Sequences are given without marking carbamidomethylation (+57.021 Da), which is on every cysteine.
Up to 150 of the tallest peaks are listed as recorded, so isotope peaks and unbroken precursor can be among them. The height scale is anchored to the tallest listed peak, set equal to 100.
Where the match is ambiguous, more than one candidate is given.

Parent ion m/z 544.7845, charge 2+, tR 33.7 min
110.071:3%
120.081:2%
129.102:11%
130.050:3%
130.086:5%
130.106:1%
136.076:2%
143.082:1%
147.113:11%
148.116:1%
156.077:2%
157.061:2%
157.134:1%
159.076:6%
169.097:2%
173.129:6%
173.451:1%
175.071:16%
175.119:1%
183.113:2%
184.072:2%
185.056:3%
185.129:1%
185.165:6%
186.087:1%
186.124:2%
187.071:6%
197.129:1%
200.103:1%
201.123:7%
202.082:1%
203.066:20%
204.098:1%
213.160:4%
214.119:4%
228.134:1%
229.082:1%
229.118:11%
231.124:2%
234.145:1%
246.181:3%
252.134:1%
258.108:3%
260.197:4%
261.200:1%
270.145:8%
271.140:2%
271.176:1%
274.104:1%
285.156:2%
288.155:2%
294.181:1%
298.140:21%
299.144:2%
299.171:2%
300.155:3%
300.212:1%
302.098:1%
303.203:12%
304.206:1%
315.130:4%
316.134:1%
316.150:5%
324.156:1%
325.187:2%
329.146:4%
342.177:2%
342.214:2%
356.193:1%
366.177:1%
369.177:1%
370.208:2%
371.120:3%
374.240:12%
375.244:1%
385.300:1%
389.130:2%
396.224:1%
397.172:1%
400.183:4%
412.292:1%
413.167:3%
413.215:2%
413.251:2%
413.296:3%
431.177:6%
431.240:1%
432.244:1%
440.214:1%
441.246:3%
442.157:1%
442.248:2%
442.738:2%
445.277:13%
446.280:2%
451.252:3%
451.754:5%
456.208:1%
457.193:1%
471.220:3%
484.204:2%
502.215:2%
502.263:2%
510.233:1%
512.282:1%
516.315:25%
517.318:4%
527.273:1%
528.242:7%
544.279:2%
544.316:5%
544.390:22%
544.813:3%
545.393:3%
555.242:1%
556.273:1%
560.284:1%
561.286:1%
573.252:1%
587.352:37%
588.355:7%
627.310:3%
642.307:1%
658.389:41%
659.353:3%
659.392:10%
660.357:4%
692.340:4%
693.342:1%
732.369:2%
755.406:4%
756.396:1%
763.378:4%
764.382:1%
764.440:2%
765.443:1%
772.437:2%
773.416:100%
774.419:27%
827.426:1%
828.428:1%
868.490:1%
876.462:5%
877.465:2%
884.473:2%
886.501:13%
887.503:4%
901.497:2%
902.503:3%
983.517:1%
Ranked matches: {"DSIDAAAAAGVK": "confident, 99%"}
Mods: none | Molecular formula: C45H77N13O18 | Mass error: +3.2 ppm | Matched intensity: 69% | Cleavages seen: 10 of 11 | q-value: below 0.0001
Assignments: {"773.416": "y9", "658.389": "y8", "587.352": "y7", "774.419": "y9 M+1", "516.315": "y6", "298.140": "b3-H2O", "203.066": "b2", "175.071": "a2", "886.501": "y10", "445.277": "y5", "374.240": "y4", "303.203": "y3", "129.102": "y1-H2O", "147.113": "y1", "229.118": "internal ID", "659.392": "y8 M+1", "201.123": "internal SI", "588.355": "y7 M+1", "187.071": "internal DA", "431.177": "b4", "173.129": "internal SI-CO", "159.076": "internal DA-CO", "130.086": "y1-NH3", "316.150": "b3", "887.503": "y10 M+1", "329.146": "internal DAAA", "214.119": "internal AAA", "755.406": "y9-H2O", "517.318": "y6 M+1", "185.056": "b2-H2O", "258.108": "internal DAA", "300.155": "internal IDA", "413.167": "b4-H2O", "246.181": "y2", "288.155": "a3", "484.204": "b5-H2O", "183.113": "internal SI-H2O", "285.156": "internal AAAA", "446.280": "y5 M+1", "271.140": "internal AAAG", "299.171": "internal AAGV", "502.215": "b5", "299.144": "b3-H2O M+1", "294.181": "y7^2+", "130.106": "y1-H2O M+1", "375.244": "y4 M+1", "756.396": "y9-NH3", "555.242": "b6-H2O", "148.116": "y1 M+1", "200.103": "internal AAG", "143.082": "internal AA", "573.252": "b6", "228.134": "internal AGV", "868.490": "y10-H2O", "304.206": "y3 M+1"}

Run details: Species listed for the study: Sulfurospirillum multivorans and Sulfurospirillum cavolei NBRC 109482. Experimental condition: material: cells; extract: crude extract, short SDS gel cleanup. Enzyme: trypsin. Acquisition: HCD on Orbitrap Fusion.